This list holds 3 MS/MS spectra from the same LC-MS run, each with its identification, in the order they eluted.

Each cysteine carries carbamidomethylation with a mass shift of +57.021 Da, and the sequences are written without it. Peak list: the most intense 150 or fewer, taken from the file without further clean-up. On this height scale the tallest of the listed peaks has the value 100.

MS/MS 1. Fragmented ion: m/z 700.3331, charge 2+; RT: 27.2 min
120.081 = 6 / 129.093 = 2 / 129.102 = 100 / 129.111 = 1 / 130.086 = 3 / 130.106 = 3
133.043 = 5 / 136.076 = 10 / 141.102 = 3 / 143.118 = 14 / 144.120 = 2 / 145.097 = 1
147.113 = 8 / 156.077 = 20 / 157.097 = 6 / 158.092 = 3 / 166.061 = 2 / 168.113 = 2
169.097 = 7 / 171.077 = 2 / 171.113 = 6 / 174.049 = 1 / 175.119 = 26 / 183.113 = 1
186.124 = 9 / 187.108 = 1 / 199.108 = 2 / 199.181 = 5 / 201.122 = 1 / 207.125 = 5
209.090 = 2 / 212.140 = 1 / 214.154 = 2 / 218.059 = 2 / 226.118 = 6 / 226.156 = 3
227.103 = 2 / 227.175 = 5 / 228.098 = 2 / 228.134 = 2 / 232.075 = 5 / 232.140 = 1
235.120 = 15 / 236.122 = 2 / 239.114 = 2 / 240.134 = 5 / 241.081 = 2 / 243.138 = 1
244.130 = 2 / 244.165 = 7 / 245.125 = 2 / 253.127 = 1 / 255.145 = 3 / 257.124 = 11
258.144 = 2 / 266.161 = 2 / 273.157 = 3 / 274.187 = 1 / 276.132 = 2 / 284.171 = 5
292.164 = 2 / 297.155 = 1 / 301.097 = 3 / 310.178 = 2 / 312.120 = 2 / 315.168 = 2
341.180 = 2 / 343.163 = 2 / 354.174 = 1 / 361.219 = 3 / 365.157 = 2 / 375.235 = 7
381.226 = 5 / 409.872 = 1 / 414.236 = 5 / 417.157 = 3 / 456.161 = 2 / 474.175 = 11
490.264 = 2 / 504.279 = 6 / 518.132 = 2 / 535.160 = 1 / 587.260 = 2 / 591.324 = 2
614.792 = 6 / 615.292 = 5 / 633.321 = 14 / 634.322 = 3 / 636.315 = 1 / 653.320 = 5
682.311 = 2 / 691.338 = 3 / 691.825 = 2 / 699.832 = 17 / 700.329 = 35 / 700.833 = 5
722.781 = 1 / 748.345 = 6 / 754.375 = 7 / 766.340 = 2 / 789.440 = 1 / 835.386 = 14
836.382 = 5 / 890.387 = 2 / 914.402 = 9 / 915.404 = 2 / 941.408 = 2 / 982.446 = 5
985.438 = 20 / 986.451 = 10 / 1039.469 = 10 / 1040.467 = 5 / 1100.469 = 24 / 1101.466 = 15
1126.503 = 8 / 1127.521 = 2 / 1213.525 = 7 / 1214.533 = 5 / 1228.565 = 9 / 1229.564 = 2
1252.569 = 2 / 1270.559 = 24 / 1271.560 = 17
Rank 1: KGSSGFSDEETVR at M+1
Probability correct: 99%
Molecular formula: C57H91N17O24
Monoisotopic mass: 1397.6423 Da
Share of listed intensity explained: 34%
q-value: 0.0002
Matched peaks: 120.081 [immonium F]; 158.092 [y1-NH3]; 168.113 [b2-H2O]; 169.097 [b2-NH3]; 175.119 [y1]; 186.124 [b2]; 255.145 [b3-H2O]; 273.157 [b3]; 274.187 [y2]; 343.163 [b4-NH3]; 375.235 [y3]; 504.279 [y4]; 633.321 [y5]; 634.322 [y5+i]; 699.832 [p^2]; 700.329 [p^2+i]; 700.833 [p^2+2i]; 748.345 [y6]; 766.340 [b8]; 835.386 [y7]; 836.382 [y7+i]; 982.446 [y8]; 1039.469 [y9]; 1040.467 [y9+i]; 1126.503 [y10]; 1213.525 [y11]; 1214.533 [y11+i]; 1270.559 [y12]; 1271.560 [y12+i]

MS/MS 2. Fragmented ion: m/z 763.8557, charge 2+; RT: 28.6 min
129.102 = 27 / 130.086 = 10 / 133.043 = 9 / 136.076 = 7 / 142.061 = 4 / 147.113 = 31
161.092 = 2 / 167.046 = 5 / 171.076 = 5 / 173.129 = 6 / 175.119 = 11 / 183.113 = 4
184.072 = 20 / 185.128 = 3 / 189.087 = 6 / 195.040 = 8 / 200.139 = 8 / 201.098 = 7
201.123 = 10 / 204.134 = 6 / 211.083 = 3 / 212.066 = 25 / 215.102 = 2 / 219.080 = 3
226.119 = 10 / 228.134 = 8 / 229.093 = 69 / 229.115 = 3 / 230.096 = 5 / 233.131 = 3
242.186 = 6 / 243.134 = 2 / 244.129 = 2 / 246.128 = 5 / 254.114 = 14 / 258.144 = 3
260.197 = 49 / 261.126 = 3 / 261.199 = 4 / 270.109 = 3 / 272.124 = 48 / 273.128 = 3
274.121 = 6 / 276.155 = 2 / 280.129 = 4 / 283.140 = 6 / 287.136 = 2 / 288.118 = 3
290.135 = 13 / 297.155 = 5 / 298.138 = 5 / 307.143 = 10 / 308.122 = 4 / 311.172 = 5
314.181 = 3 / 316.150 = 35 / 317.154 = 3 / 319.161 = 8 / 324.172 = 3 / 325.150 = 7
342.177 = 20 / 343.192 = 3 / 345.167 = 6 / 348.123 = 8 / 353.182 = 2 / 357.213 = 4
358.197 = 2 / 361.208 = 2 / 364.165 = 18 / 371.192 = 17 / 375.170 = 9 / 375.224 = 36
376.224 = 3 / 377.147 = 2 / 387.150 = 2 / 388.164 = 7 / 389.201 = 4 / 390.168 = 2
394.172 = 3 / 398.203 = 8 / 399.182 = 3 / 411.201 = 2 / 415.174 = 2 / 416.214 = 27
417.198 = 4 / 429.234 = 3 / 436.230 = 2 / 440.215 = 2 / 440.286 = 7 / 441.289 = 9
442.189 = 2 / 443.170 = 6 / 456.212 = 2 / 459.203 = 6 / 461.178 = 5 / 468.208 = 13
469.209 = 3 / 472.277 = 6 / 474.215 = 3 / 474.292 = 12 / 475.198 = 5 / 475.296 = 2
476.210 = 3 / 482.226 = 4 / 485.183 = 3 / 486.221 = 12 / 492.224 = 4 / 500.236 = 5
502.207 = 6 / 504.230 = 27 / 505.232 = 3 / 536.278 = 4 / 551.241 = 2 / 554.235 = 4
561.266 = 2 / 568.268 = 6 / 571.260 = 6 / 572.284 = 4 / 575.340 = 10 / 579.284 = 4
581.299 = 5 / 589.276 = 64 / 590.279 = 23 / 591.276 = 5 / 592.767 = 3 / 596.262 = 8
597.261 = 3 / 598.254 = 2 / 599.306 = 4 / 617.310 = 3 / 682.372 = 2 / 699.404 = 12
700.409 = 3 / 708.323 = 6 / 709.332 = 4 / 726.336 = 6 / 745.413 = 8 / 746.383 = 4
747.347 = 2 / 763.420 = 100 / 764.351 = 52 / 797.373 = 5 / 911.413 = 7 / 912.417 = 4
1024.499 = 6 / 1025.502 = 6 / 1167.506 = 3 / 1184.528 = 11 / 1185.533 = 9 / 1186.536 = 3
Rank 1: NNICLNAHPQGCK at M+1
Probability correct: 99%
Molecular formula: C61H100N22O20S2
Monoisotopic mass: 1524.6926 Da
Share of listed intensity explained: 33%
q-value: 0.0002
Matched peaks: 129.102 [y1-H2O]; 130.086 [y1-NH3]; 133.043 [immonium C(cam)]; 147.113 [y1]; 201.098 [a2]; 211.083 [b2-H2O]; 212.066 [b2-NH3]; 229.093 [b2]; 230.096 [b2+i]; 283.140 [int. PQG]; 307.143 [y2]; 314.181 [a3]; 325.150 [b3-NH3]; 342.177 [b3]; 364.165 [y3]; 388.164 [int. NIC]; 436.230 [int. LNAH]; 443.170 [int. PQGC]; 456.212 [y8^2]; 459.203 [int. CLNA]; 474.215 [y4-H2O]; 475.198 [y4-NH3]; 485.183 [b4-NH3]; 492.224 [y4]; 502.207 [b4]; 589.276 [y5]; 590.279 [y5+i]; 592.767 [y10^2]; 726.336 [y6]; 797.373 [y7]; 911.413 [y8]; 912.417 [y8+i]; 1024.499 [y9]; 1025.502 [y9+i]; 1167.506 [y10-NH3]; 1184.528 [y10]; 1185.533 [y10+i]; 1186.536 [y10+2i]

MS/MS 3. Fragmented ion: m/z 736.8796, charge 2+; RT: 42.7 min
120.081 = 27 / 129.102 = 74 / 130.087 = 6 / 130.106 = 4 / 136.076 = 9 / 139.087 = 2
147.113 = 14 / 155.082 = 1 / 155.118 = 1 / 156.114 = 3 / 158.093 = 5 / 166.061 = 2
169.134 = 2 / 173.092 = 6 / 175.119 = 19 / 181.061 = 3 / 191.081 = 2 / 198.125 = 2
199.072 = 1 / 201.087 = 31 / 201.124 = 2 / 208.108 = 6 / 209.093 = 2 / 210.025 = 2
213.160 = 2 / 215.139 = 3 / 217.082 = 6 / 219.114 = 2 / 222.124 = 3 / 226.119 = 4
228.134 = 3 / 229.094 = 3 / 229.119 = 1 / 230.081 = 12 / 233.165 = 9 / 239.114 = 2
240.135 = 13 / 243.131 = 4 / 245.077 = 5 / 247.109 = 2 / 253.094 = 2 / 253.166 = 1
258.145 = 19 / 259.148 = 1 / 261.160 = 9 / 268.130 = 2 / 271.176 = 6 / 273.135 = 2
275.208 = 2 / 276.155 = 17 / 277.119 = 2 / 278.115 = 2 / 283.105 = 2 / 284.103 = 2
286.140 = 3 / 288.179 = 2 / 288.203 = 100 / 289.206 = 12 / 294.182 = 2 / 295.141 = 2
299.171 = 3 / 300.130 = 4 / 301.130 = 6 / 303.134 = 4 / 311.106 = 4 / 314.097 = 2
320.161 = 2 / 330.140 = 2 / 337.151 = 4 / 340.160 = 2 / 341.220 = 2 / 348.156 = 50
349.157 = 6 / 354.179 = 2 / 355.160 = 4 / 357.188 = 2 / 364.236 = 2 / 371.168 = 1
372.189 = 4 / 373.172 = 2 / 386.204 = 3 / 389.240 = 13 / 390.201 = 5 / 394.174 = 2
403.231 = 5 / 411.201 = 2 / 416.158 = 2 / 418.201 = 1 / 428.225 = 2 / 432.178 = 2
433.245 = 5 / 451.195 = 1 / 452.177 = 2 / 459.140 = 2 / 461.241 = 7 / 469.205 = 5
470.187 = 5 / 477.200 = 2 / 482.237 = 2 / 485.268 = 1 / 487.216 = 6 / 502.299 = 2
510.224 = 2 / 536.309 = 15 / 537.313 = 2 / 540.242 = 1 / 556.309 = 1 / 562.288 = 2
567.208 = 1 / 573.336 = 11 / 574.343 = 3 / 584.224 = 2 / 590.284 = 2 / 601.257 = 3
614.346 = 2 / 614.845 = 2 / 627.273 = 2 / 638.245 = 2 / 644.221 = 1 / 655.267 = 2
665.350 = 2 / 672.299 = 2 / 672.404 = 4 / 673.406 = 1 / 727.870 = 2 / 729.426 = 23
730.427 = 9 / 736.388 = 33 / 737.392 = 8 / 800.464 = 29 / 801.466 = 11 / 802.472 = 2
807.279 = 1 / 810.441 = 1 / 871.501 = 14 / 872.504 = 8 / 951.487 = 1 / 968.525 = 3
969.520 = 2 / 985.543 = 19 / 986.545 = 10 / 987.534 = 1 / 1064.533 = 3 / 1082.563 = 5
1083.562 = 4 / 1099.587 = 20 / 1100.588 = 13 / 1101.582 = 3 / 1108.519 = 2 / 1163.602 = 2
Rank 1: DEKNNAAGVAVDLR at M+1
Probability correct: 99%
Molecular formula: C60H102N20O23
Monoisotopic mass: 1470.7427 Da
Share of listed intensity explained: 43%
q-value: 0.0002
Matched peaks: 158.093 [y1-NH3]; 175.119 [y1]; 217.082 [a2]; 228.134 [int. AGV]; 245.077 [b2]; 271.176 [y2-NH3]; 286.140 [int. AVD]; 288.203 [y2]; 289.206 [y2+i]; 299.171 [int. AAGV]; 300.130 [int. NNA]; 354.179 [int. EKN-H2O]; 355.160 [b3-H2O]; 357.188 [int. KNN]; 371.168 [int. NNAA]; 372.189 [int. EKN]; 373.172 [b3]; 386.204 [y3-NH3]; 403.231 [y3]; 428.225 [int. KNNA]; 469.205 [b4-H2O]; 470.187 [b4-NH3]; 485.268 [y4-NH3]; 487.216 [b4]; 502.299 [y4]; 556.309 [y5-NH3]; 573.336 [y5]; 574.343 [y5+i]; 601.257 [b5]; 614.346 [y12^2]; 614.845 [y12^2+i]; 655.267 [b6-NH3]; 672.299 [b6]; 672.404 [y6]; 673.406 [y6+i]; 727.870 [p-NH3^2]; 729.426 [y7]; 730.427 [y7+i]; 800.464 [y8]; 801.466 [y8+i]; 802.472 [y8+2i]; 871.501 [y9]; 872.504 [y9+i]; 968.525 [y10-NH3]; 969.520 [y10-NH3+i]; 985.543 [y10]; 986.545 [y10+i]; 1082.563 [y11-NH3]; 1083.562 [y11-NH3+i]; 1099.587 [y11]; 1100.588 [y11+i]; 1101.582 [y11+2i]

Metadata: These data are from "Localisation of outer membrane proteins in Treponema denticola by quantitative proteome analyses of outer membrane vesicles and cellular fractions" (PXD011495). Sample species: Treponema denticola ATCC 35405. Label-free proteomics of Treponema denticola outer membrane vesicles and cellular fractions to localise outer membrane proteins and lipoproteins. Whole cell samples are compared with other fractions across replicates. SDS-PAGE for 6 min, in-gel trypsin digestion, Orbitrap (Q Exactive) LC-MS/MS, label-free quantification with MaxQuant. The sample: strain: ATCC 35405. Proteins were proteolysed with trypsin. Tandem mass spectra were obtained on Q Exactive by means of HCD fragmentation.